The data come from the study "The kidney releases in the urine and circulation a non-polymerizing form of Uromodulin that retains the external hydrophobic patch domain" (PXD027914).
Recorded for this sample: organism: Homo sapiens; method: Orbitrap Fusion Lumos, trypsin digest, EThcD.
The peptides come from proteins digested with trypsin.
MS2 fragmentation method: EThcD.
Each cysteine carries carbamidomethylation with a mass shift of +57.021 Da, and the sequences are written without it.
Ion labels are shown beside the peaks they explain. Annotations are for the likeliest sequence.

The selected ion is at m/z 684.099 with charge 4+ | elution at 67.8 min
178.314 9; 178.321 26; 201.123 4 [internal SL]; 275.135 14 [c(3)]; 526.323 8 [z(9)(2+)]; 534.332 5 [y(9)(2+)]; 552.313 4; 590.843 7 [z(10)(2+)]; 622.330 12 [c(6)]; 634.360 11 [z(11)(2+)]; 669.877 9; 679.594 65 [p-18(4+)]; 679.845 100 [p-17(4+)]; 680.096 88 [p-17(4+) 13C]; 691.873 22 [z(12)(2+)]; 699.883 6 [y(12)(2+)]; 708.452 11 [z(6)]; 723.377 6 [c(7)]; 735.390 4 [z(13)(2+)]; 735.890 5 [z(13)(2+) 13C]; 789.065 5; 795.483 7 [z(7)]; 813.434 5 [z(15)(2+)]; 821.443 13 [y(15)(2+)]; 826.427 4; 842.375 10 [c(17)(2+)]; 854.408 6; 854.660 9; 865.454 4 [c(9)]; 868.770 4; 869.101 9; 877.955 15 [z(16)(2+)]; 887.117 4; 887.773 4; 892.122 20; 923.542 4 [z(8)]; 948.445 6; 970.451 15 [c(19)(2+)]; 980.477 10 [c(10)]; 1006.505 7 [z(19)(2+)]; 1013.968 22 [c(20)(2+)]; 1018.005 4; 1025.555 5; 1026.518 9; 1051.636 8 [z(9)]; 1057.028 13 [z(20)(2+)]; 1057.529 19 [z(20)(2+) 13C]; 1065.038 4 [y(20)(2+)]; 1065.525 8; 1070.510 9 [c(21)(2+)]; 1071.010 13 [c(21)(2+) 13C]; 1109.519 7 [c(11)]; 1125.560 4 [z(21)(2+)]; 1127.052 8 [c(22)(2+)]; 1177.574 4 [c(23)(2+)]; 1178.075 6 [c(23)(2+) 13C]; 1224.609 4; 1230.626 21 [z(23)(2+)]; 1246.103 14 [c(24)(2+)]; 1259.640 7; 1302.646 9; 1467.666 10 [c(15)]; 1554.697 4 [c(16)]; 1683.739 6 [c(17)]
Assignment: EAGLPHTAADEGVSDSEKQSLLTHLK
P(correct): 0.99
Molecular formula: C116H189N33O43; Monoisotopic mass: 2732.3617 Da; Share of listed intensity explained: 79%; Backbone bonds with an ion: 19 of 25; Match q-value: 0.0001; Observed mass: 2732.367 Da; Order taken from the database: E1-G3, L4-P5, G12-V13, L25-K26